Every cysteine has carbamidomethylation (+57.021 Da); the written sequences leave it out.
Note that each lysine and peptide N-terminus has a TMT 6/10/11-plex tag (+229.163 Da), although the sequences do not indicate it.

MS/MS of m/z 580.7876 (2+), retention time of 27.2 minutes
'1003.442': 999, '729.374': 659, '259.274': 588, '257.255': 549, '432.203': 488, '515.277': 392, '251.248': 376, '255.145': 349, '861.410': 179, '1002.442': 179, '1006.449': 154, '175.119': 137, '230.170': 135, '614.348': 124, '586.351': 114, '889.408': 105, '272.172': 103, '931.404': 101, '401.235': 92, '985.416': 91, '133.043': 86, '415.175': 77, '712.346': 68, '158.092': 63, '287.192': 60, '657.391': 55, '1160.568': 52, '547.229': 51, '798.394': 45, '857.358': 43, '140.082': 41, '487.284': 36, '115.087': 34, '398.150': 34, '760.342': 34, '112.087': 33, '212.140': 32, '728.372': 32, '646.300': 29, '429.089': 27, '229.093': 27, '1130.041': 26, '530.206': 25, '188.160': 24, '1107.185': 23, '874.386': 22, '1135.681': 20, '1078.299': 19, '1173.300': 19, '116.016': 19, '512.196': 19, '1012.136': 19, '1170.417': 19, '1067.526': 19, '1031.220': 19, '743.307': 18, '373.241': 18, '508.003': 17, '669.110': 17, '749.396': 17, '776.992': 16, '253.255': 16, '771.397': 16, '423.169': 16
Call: GNNVDCPR
How sure: 0.99
Formula: C43[13C]4H78N15[15N]O16S; Calculated monoisotopic mass: 1159.5607 Da; Error: -0.0 ppm; Matched intensity: 49%; Backbone bonds with an ion: 7 of 7; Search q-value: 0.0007; Source protein: glutamine--fructose-6-phosphate transaminase (isomerizing) (MGAL_10B021185, A0A8B6F250); Location: 506-513; Neutral mass: 1159.561 Da
Assigned peaks:
'1003.442': 999 [unknown], '729.374': 659 [b5], '259.274': 588 [unknown], '257.255': 549 [unknown], '432.203': 488 [y3], '515.277': 392 [b3], '251.248': 376 [unknown], '255.145': 349 [y2-NH3], '861.410': 179 [a6], '1002.442': 179 [unknown], '1006.449': 154 [unknown], '175.119': 137 [y1], '230.170': 135 [tag ion], '614.348': 124 [b4], '586.351': 114 [a4], '889.408': 105 [b6], '272.172': 103 [y2], '931.404': 101 [unknown], '401.235': 92 [b2], '985.416': 91 [unknown], '133.043': 86 [immonium C(cam)], '415.175': 77 [y3-NH3], '712.346': 68 [b5-NH3], '158.092': 63 [y1-NH3], '287.192': 60 [b1], '657.391': 55 [unknown], '1160.568': 52 [precursor], '547.229': 51 [y4], '798.394': 45 [unknown], '857.358': 43 [y7-NH3], '140.082': 41 [unknown], '487.284': 36 [a3], '115.087': 34 [unknown], '398.150': 34 [unknown], '760.342': 34 [y6], '112.087': 33 [immonium R-NH3], '212.140': 32 [unknown], '728.372': 32 [unknown], '646.300': 29 [y5], '429.089': 27 [unknown], '229.093': 27 [int NN], '1130.041': 26 [unknown], '530.206': 25 [y4-NH3], '188.160': 24 [unknown], '1107.185': 23 [unknown], '874.386': 22 [y7], '1135.681': 20 [unknown], '1078.299': 19 [unknown], '1173.300': 19 [unknown], '116.016': 19 [unknown], '512.196': 19 [unknown], '1012.136': 19 [unknown], '1170.417': 19 [unknown], '1067.526': 19 [unknown], '1031.220': 19 [unknown], '743.307': 18 [unknown], '373.241': 18 [a2], '508.003': 17 [unknown], '669.110': 17 [unknown], '749.396': 17 [unknown], '776.992': 16 [unknown], '253.255': 16 [unknown], '771.397': 16 [unknown], '423.169': 16 [unknown]

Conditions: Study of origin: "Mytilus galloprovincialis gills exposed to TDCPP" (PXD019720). organism=Mytilus galloprovincialis. Sample conditions: run type: fraction series; material: gills; mixed conditions: control, solvent control (acetone) and TDCPP 10 µg/L at 7 and 28 days; extract: high pH reversed-phase peptide fraction; fraction: fraction 1. Peptides were produced with trypsin as the protease. Acquired on LTQ Orbitrap Elite.